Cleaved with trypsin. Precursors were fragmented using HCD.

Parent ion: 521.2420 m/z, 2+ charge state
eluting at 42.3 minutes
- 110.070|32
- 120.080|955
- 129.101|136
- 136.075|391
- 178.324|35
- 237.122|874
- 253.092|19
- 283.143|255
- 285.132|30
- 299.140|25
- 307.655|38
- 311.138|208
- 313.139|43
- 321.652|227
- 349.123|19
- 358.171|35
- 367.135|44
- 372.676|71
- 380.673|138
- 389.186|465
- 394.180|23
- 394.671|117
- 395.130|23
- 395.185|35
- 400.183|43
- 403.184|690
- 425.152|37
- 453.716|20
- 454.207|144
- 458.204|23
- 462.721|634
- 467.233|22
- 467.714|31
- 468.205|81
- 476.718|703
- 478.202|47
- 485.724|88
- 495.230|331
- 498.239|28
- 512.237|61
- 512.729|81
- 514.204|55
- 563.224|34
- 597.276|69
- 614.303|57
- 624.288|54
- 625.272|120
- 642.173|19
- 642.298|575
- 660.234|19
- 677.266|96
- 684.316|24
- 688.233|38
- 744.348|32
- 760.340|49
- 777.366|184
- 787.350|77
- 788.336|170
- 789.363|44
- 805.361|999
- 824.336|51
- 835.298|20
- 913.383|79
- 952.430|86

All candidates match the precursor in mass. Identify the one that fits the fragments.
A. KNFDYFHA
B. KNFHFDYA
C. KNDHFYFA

C.

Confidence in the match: 0.99
Interpreted peaks:
m/z 805.361: b6
m/z 120.080: F immonium
m/z 237.122: y2
m/z 476.718: b7++
m/z 403.184: b6++
m/z 642.298: b5
m/z 136.075: Y immonium
m/z 495.230: b4
m/z 283.143: internal-FY-CO
m/z 321.652: b5++
m/z 311.138: internal-FY
m/z 777.366: a6
m/z 788.336: b6-NH3
m/z 625.272: b5-NH3
m/z 394.671: b6-NH3++
m/z 952.430: b7
m/z 512.729: parent-NH3++
m/z 468.205: b7-NH3++
m/z 913.383: y7
m/z 787.350: b6-H2O
m/z 512.237: parent-H2O++
m/z 614.303: a5
m/z 514.204: internal-NDHF
m/z 624.288: b5-H2O
m/z 478.202: b4-NH3
m/z 367.135: internal-NDH
m/z 400.183: y3
m/z 313.139: b5-NH3++
m/z 358.171: b3
m/z 563.224: internal-DHFY
m/z 110.070: H immonium
m/z 467.714: b7-H2O++
m/z 285.132: internal-HF
m/z 684.316: y5
m/z 458.204: internal-FYF
m/z 394.180: b6-H2O++
m/z 467.233: a4
m/z 253.092: internal-DH